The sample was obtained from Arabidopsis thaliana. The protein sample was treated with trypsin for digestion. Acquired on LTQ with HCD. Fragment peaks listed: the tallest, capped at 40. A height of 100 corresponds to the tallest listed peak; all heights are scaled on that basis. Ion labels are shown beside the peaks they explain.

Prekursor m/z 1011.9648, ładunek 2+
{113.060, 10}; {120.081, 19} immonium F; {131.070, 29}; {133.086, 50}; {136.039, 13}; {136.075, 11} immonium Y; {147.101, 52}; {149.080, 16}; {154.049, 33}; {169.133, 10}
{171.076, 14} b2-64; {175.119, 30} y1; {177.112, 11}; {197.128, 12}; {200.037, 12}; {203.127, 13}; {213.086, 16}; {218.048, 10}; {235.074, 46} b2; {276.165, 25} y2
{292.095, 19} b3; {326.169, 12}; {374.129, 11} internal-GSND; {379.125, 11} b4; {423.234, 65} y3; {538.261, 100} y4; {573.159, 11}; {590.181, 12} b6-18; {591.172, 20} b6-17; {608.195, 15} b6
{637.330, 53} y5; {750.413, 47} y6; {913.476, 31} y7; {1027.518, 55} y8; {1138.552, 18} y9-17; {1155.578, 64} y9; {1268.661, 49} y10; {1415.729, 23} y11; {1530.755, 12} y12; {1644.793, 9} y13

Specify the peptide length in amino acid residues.
17 residues in total.

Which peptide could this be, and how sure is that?
SM[Oxidation]GSNDFLQNYLVDFTR
Reliability: 99%

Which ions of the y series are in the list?
y1, y2, y3, y4, y5, y6, y7, y8, y9, y10, y11, y12 and y13.

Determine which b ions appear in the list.
b2, b3, b4 and b6.

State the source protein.
GDSL esterase/lipase At5g45950 (At5g45950, Q9FJ41), residues 174 to 190 (shared; other genes: 3).